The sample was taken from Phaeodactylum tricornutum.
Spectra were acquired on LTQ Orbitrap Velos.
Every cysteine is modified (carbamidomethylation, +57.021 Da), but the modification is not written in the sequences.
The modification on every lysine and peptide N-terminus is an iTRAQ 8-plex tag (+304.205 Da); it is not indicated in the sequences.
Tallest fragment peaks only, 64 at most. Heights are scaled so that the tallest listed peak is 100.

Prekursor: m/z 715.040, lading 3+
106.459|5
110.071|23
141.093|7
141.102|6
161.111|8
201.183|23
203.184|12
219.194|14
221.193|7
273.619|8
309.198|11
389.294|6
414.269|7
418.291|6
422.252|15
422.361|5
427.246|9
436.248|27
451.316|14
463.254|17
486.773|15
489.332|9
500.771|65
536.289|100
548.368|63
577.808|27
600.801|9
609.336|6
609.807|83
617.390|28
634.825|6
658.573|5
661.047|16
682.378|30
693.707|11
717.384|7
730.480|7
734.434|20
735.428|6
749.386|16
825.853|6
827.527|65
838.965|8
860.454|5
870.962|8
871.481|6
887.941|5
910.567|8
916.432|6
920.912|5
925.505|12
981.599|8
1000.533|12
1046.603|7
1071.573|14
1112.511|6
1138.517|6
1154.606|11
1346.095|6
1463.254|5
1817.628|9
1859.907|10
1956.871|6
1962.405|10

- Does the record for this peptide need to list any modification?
  Yes, the peptide has oxidation on M9 and phosphorylation on S12.

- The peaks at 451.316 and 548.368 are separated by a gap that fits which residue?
  Difference 97.052, in line with proline (P) (residue mass 97.053).

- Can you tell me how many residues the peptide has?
  Residues: 14.

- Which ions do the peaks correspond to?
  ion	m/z
y1	451.316
y2	548.368
y5	925.505
y5^2+	463.254
b1	418.291
b2	489.332
b5	734.434
b6^2+	436.248
b7	1000.533
b7^2+	500.771
b8	1071.573
b8^2+	536.289
b9^2+	609.807
y3-98	617.390
y3-98^2+	309.198
y4-98	730.480
y5-98	827.527
y5-98^2+	414.269
b6-18^2+	427.246
b9-64	1154.606
b9-18^2+	600.801
b12-98^2+	749.386
parent-98^3+	682.378
parent-64^3+	693.707
imm(H)	110.071
b5 iso1	735.428

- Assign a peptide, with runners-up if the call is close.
  LAGTSHEAM[Oxidation]PLS[Phospho]PK
Reliability: near certain, 99%

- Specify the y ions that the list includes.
  y1, y2 and y5.